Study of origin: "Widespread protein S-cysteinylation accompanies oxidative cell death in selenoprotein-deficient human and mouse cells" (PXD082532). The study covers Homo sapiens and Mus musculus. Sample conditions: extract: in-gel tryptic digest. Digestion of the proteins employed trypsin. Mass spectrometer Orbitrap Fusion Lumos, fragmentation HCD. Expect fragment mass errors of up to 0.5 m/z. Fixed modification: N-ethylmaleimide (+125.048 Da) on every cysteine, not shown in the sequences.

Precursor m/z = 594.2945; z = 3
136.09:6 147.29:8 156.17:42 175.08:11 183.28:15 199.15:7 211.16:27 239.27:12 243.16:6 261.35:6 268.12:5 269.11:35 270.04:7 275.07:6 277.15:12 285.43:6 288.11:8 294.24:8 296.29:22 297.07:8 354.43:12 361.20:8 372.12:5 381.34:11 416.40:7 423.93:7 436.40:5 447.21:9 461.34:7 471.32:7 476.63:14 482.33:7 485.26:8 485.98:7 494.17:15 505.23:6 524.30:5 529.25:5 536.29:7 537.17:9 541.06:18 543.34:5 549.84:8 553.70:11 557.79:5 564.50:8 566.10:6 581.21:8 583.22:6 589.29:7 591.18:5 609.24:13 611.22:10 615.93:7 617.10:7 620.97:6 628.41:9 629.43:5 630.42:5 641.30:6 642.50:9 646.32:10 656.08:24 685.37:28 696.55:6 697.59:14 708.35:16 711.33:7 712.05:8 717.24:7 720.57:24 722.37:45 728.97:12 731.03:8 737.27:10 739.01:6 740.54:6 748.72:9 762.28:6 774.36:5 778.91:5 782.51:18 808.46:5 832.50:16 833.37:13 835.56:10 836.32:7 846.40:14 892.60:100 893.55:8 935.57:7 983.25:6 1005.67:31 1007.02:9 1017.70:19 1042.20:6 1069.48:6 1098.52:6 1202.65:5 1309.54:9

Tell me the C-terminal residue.
The residue is arginine (R).

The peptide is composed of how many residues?
The peptide is 14 residues long.

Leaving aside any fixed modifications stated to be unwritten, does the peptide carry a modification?
Nope.

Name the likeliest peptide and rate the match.
CLELVEHFGPNELR [high, 99%]

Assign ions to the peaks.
{"y6": 685.37, "y11++": 656.08, "y12++": 720.57, "y7": 832.50, "y1": 175.08, "y5-NH3": 611.22, "y5": 628.41, "y2": 288.11, "y8++": 485.26, "y9++": 549.84, "b3": 471.32, "y9": 1098.52}

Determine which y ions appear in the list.
y1, y2, y5, y6, y7, y8, y9, y11 and y12.

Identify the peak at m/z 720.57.
What appears at m/z 720.57 is y12++, namely the last 12 residues (ELVEHFGPNELR), charge 2+.